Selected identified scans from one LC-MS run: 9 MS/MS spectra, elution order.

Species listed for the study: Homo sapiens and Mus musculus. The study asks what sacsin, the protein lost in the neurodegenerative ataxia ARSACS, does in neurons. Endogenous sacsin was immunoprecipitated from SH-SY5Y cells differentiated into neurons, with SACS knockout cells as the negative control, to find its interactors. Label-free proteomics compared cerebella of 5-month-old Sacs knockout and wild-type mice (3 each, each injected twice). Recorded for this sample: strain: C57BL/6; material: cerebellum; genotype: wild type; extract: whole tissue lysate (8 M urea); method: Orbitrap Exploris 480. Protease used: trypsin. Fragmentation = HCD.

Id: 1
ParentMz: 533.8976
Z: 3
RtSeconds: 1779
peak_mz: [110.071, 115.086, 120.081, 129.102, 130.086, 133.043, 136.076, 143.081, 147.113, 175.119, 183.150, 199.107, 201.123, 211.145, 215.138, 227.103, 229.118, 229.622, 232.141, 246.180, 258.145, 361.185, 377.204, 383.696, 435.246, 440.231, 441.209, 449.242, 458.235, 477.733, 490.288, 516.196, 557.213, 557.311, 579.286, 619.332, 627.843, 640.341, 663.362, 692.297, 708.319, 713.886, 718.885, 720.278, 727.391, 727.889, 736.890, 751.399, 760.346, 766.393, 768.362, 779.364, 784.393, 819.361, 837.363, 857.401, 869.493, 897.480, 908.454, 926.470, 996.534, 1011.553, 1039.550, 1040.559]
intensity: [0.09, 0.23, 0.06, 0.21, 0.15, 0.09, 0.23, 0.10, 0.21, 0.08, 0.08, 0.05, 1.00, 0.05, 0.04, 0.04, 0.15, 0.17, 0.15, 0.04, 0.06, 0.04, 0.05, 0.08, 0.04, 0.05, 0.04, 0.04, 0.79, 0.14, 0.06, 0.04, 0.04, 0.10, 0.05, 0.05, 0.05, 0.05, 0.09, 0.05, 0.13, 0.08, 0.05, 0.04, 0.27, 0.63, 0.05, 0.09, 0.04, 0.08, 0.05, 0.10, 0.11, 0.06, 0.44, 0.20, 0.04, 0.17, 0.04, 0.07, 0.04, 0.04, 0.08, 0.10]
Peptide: TPEDGGYTC[+57.0215]EITEK, probability 90%
Precursor error: -3.8 ppm
Intensity explained: 17%
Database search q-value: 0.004
Protein match: Microtubule-associated protein 1B (Map1b, P14873)
Residues: 1928-1941
Protein's organism: Mus musculus
Observed mass: 1598.671 Da
Interpreted peaks: y1-H2O 129.102, y1-NH3 130.086, imm(C(cam)) 133.043, imm(Y) 136.076, y1 147.113, b2 199.107, y2-H2O 258.145, y3 377.204, y4 490.288, b6 557.213, y5 619.332, y12-H2O^2+ 692.297, b7 720.278, y6 779.364

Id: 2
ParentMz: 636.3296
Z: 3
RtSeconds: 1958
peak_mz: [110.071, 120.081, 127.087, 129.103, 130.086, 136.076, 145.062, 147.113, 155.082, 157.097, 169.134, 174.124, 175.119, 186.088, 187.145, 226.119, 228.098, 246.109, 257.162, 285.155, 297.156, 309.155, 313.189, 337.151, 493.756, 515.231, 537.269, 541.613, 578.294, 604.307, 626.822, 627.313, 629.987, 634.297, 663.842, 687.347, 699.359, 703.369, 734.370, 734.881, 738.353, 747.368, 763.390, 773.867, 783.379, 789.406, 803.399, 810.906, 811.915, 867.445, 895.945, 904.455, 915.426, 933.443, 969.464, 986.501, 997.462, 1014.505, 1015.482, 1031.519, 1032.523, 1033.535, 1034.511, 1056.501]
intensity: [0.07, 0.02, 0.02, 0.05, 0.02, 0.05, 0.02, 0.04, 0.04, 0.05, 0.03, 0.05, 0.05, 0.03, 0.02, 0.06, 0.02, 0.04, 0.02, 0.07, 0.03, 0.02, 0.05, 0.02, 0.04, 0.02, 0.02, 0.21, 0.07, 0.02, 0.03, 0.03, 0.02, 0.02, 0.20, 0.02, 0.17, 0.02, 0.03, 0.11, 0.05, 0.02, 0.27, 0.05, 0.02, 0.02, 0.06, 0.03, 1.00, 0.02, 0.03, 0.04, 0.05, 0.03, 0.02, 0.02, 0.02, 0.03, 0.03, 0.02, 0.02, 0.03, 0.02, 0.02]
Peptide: VGQPGAAGPVSPMC[+57.0215]PGRIR, probability 99%
Precursor error: +0.2 ppm
Intensity explained: 71%
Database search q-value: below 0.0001
Protein match: Alpha-2-HS-glycoprotein (Ahsg, P29699)
Residues: 323-341
Protein's organism: Mus musculus
Observed mass: 1905.967 Da
Interpreted peaks: internal PG-CO 127.087, a2 129.103, internal PG 155.082, b2 157.097, y1 175.119, internal GQ 186.088, internal QP 226.119, a3 257.162, b3 285.155, internal PGAA 297.156, y8^2+ 493.756, y9^2+ 537.269, y16^3+ 541.613, y10-NH3^2+ 578.294, y11-NH3^2+ 626.822, y12^2+ 663.842, y13^2+ 699.359, y14^2+ 734.881, y15^2+ 763.390, y16-NH3^2+ 803.399, y16^2+ 811.915, y18-NH3^2+ 895.945, y18^2+ 904.455, y8 986.501, y9-NH3 1056.501

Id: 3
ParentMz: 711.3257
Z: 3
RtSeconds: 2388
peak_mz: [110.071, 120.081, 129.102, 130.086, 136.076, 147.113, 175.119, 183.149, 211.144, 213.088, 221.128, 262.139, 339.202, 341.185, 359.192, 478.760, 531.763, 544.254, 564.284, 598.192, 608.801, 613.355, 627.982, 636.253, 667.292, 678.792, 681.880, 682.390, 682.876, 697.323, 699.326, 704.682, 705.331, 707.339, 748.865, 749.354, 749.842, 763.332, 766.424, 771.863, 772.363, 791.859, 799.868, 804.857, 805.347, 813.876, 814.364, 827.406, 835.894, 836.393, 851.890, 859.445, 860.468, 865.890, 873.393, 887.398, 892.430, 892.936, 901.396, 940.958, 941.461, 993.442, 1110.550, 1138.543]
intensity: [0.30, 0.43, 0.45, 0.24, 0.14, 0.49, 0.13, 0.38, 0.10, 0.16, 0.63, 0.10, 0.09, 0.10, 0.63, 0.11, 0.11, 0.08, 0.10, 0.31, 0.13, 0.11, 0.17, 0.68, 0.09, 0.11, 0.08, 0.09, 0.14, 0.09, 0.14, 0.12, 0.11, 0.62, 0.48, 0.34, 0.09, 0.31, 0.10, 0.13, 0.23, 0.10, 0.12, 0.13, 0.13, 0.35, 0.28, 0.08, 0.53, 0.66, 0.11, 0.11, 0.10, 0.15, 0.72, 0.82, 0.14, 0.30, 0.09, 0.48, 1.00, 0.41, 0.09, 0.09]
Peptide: FGC[+57.0215]RDPVRTC[+57.0215]FETFPDK, probability 90%
Precursor error: -2.9 ppm
Intensity explained: 37%
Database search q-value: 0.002
Observed mass: 2130.955 Da
Interpreted peaks: imm(F) 120.081, y1-H2O 129.102, y1-NH3 130.086, y1 147.113, y2 262.139, y3-H2O 341.185, y3 359.192, b5 636.253, parent-H2O^3+ 705.331, y12^2+ 748.865, b12^2+ 763.332, b13-H2O^2+ 804.857, b13-NH3^2+ 805.347, b13^2+ 813.876, b7-H2O 814.364, b14^2+ 887.398, b16^2+ 993.442

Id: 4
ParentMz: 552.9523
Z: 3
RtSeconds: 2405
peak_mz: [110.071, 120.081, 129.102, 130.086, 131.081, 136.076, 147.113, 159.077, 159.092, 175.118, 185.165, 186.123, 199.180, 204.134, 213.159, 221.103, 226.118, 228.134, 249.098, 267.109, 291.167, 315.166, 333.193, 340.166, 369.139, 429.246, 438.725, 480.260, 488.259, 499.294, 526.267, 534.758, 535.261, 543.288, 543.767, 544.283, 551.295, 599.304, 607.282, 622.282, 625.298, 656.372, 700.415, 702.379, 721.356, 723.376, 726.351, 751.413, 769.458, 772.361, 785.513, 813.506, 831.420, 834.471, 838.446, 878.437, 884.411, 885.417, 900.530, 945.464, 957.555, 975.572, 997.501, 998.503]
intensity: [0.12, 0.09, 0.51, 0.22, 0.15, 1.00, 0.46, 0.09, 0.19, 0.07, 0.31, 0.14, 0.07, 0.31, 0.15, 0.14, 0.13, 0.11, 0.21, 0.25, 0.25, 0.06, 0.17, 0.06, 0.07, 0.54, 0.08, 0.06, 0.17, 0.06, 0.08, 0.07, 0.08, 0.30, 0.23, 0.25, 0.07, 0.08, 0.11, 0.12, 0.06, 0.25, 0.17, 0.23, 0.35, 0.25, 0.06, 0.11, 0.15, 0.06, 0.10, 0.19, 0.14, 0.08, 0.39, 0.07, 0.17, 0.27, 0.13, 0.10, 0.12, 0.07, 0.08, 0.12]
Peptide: VLEEQINEGEQQLK, probability 90%
Precursor error: -0.9 ppm
Intensity explained: 19%
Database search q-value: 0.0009
Observed mass: 1655.835 Da
Interpreted peaks: y1-H2O 129.102, y1-NH3 130.086, y1 147.113, a2 185.165, b2 213.159, b5 599.304, y6 702.379, y7 831.420, y8 945.464
Probably co-isolated: SAGKYDVYLINPQGK (3+, m/z 551.63): b2 159.077, y2 204.134, y4 429.246, y5 543.288, b6 622.282, y6 656.372, b7 721.356, y7 769.458, b8 884.411, b9 997.501

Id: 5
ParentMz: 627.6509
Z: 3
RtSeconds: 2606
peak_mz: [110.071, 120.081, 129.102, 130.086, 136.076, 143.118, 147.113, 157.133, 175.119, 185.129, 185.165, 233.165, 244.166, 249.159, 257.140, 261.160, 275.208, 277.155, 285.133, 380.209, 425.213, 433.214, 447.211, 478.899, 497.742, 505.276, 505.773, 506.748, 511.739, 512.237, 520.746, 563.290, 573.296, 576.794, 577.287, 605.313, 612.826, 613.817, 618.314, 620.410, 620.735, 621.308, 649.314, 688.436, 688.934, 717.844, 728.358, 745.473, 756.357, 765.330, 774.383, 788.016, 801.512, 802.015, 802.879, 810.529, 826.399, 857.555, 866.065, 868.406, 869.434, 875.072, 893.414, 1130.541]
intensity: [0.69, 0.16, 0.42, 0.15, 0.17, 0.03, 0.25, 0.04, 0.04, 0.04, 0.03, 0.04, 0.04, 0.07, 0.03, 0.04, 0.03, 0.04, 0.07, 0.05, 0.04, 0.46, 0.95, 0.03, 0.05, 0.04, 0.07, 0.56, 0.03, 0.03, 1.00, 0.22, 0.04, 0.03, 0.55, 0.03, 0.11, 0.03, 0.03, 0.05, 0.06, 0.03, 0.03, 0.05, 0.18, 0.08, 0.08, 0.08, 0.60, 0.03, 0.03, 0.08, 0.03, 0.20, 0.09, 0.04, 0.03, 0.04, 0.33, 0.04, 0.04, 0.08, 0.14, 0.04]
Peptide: YLGLHGLDNRAYEMTK, probability 90%
Precursor error: +3.1 ppm
Intensity explained: 28%
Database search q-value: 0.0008
Observed mass: 1879.931 Da
Interpreted peaks: imm(H) 110.071, y1-H2O 129.102, y1-NH3 130.086, imm(Y) 136.076, y1 147.113, a2 249.159, b2 277.155, y8-H2O^2+ 497.742, y8^2+ 506.748, y15^3+ 573.296, y11^2+ 649.314, y12^2+ 717.844, y13^2+ 774.383

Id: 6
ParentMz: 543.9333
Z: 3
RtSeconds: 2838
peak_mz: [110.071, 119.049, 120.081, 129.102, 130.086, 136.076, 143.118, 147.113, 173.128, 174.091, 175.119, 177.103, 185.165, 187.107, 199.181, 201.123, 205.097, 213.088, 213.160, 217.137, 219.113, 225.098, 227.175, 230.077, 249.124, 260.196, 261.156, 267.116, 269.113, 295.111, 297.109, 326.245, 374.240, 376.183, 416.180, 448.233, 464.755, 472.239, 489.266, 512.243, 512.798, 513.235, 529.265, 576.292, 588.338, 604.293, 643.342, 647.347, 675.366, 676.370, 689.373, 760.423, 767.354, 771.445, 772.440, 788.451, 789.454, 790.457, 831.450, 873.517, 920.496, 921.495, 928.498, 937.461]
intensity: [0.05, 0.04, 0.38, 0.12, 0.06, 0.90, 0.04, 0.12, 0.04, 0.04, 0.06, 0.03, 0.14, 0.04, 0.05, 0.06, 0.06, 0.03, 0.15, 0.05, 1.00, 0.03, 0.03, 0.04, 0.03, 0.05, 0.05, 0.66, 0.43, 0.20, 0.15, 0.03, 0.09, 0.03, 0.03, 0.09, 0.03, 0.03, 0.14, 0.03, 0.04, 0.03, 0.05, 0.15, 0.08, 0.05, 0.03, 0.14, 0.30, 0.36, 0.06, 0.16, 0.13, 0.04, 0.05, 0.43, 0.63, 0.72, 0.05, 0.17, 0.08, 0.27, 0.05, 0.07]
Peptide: [+42.0106]-SGPTTDTPAAIQIC[+57.0215]R, probability 90%
Precursor error: -2.9 ppm
Intensity explained: 5%
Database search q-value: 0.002
Observed mass: 1628.778 Da
Interpreted peaks: y1 175.119, y3 448.233, y8^2+ 464.755, y4 576.292, y5 689.373, y7 831.450, y8 928.498
Probably co-isolated: FGIYDIDNK (2+, m/z 542.77): y1 147.113, b2 205.097, y2 261.156, y3 376.183, y4 489.266, y5 604.293, y6 767.354, y8 937.461

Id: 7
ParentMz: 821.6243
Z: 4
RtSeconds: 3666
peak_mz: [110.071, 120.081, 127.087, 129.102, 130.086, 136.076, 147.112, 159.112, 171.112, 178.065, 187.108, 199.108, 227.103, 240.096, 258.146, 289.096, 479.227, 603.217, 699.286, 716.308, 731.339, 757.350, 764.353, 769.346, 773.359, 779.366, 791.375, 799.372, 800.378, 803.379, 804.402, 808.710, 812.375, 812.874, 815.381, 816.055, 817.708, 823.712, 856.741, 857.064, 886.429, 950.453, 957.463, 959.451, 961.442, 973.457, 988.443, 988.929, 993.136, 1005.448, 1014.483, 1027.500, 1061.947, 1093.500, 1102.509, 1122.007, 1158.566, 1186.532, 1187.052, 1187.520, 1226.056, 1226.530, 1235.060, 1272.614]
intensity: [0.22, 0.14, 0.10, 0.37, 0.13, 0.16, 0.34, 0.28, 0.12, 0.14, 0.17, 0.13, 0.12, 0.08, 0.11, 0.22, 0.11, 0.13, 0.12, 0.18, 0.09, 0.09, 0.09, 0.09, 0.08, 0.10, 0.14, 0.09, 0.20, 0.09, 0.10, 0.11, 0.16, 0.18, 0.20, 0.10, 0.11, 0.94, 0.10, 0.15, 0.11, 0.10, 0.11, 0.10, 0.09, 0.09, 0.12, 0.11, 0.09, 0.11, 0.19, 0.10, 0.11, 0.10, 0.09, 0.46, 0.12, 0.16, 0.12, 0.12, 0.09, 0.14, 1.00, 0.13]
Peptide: C[+57.0215]QQEGLVPEGSADEERDHWQQFYFLSK, probability 90%
Precursor error: +0.1 ppm
Intensity explained: 56%
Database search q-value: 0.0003
Protein match: F-box only protein 2 (Fbxo2, Q80UW2)
Residues: 96-122
Protein's organism: Mus musculus
Observed mass: 3282.468 Da
Interpreted peaks: imm(H) 110.071, imm(F) 120.081, y1-H2O 129.102, y1-NH3 130.086, imm(Y) 136.076, y1 147.112, internal GL 171.112, internal PE-CO 199.108, internal PE 227.103, b2 289.096, b5 603.217, b6-NH3 699.286, b6 716.308, b7 815.381, y20^3+ 823.712, y21^3+ 856.741, y15-H2O^2+ 1005.448, y15^2+ 1014.483, y17^2+ 1093.500, y18^2+ 1122.007, y19^2+ 1186.532, y20-H2O^2+ 1226.056, y20-NH3^2+ 1226.530, y20^2+ 1235.060

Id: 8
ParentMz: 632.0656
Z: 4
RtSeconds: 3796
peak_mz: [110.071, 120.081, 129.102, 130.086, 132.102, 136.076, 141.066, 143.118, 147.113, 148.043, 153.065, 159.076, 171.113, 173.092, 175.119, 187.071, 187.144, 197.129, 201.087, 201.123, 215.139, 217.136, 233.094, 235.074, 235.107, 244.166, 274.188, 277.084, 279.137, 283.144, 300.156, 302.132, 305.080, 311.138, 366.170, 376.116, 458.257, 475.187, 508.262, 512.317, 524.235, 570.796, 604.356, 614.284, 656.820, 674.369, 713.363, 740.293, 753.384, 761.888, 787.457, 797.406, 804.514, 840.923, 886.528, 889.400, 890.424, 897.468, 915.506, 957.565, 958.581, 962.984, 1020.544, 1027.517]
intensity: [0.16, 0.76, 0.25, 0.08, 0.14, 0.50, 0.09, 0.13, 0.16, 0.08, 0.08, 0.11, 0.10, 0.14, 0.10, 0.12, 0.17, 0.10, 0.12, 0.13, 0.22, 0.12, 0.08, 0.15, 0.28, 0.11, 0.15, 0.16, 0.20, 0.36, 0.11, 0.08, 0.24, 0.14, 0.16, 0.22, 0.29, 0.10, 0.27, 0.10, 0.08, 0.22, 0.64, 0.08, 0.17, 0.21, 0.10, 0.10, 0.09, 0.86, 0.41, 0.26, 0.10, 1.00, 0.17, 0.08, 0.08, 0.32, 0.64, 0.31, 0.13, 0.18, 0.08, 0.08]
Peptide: ADLTAEMISAPLGDFRHTMHVGR, probability 99%
Precursor error: +0.7 ppm
Intensity explained: 36%
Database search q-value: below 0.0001
Observed mass: 2524.233 Da
Interpreted peaks: imm(H) 110.071, imm(F) 120.081, a2 159.076, y1 175.119, b2 187.071, b3 300.156, internal TAE 302.132, y13^3+ 508.262, y9^2+ 570.796, y11^2+ 656.820, y12^2+ 713.363, y13^2+ 761.888, y14^2+ 797.406, y15^2+ 840.923, y16^2+ 897.468, y17^2+ 962.984

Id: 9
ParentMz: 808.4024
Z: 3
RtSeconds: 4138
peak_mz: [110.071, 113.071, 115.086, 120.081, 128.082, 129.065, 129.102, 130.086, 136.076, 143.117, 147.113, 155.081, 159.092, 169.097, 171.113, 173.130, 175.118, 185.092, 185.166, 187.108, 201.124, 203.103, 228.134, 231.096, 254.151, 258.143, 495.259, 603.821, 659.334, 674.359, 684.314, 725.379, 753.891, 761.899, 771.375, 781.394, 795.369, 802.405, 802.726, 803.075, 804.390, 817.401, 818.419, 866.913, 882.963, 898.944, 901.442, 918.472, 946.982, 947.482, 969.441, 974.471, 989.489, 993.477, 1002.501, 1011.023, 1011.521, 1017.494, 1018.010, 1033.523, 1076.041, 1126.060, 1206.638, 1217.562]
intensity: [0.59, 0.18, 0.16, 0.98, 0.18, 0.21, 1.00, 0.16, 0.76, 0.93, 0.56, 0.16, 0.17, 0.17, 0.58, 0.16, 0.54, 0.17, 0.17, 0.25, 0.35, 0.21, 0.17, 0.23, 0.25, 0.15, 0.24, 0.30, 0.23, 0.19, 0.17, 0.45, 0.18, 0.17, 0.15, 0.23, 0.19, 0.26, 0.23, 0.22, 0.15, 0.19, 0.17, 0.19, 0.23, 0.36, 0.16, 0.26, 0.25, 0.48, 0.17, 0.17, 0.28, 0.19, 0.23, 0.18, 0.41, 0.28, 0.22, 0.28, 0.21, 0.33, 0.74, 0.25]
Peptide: KETAMINWDQPAEAIHNWIR, probability 90%
Precursor error: +0.1 ppm
Intensity explained: 26%
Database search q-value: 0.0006
Protein match: Cytosolic 10-formyltetrahydrofolate dehydrogenase (Aldh1l1, Q8R0Y6)
Residues: 206-225
Protein's organism: Mus musculus
Observed mass: 2422.185 Da
Interpreted peaks: imm(H) 110.071, imm(W) 159.092, y1 175.118, b2 258.143, y10^2+ 603.821, y11-NH3^2+ 659.334, b6 674.359, b12-H2O^2+ 684.314, y5 725.379, b7-NH3 771.375, parent-H2O^3+ 802.405, parent-NH3^3+ 802.726, y13^2+ 818.419, y14-NH3^2+ 866.913, b8 974.471, y10 1206.638, b10 1217.562